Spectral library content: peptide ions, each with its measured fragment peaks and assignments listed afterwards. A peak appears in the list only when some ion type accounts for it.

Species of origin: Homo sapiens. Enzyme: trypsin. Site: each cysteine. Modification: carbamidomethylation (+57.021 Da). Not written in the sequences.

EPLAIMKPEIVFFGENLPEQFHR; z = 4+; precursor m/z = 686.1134
227.107/70 (b2);
282.183/38 (internal PLA);
283.105/37 (internal GEN-H2O);
285.135/47 (internal FH);
295.151/108 (y2-NH3);
301.115/50 (internal GEN);
312.179/95 (y2);
322.179/181 (b3-H2O);
340.188/239 (b3);
355.164/161 (internal PEQ);
355.197/44 (internal KPE);
373.226/49 (internal IMK);
393.216/280 (b4-H2O);
407.205/39 (y6^2);
413.195/34 (internal QFH);
414.199/59 (internal GENL);
439.255/87 (internal PEIV);
442.219/71 (y3-NH3);
448.184/34 (internal FGEN);
451.235/31 (internal VFFG);
459.248/137 (y3);
481.211/90 (internal FFGE);
496.318/28 (a5);
502.234/69 (internal PEQF);
506.302/230 (b5-H2O);
524.309/93 (b5);
526.312/27 (internal PLAIM);
570.281/78 (y4-NH3);
586.327/31 (internal PEIVF);
587.308/313 (y4);
637.341/50 (b6-H2O);
639.291/52 (internal PEQFH);
698.339/45 (y5-H2O);
716.353/157 (y5);
783.448/50 (b7);
796.380/187 (y6-NH3);
813.404/999 (y6);
926.488/75 (y7);
991.525/77 (b9-H2O);
1040.534/72 (y8);
1104.623/63 (b10-H2O);
1203.692/32 (b11-H2O);
1209.565/29 (y10-NH3);
1226.600/93 (y10);
1227.604/96 (y10+i);
1373.670/32 (y11)
Certainty: confident, 99%

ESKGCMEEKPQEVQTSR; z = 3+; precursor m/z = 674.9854
261.091/42 (internal ME);
262.153/22 (y2);
292.080/32 (internal CM);
329.184/19 (internal VQT);
339.170/36 (internal QEV-H2O);
346.174/21 (y3-NH3);
349.103/58 (internal GCM);
355.163/87 (internal PQE);
357.180/24 (internal QEV);
363.200/80 (y3);
384.190/64 (b4-H2O);
390.133/66 (internal MEE);
415.213/36 (y7-H2O^2);
421.122/55 (internal CME);
454.231/63 (internal PQEV);
464.234/102 (y8-NH3^2);
472.745/191 (y8^2);
474.234/58 (y4-NH3);
477.197/27 (internal KGCM);
478.147/99 (internal GCME);
483.258/19 (internal EKPQ);
491.259/225 (y4);
536.794/94 (y9^2);
544.222/87 (b5-H2O);
562.232/50 (b5);
582.292/25 (internal PQEVQ);
590.331/276 (y5);
601.316/35 (y10^2);
602.959/38 (y15^3);
668.980/31 (prec-H2O^3);
693.273/55 (b6);
701.359/29 (y6-H2O);
719.372/366 (y6);
731.360/40 (y12^2);
804.304/47 (b7-H2O);
811.370/31 (y13^2);
822.314/41 (b7);
830.404/119 (y7-NH3);
839.885/100 (y14^2);
847.430/250 (y7);
903.931/31 (y15^2);
923.360/18 (a8);
926.471/34 (y8-H2O);
927.464/93 (y8-NH3);
933.349/45 (b8-H2O);
944.484/999 (y8);
951.359/22 (b8);
1055.554/27 (y9-NH3);
1072.576/107 (y9);
1201.625/68 (y10);
1330.665/38 (y11)
Certainty: confident, 99%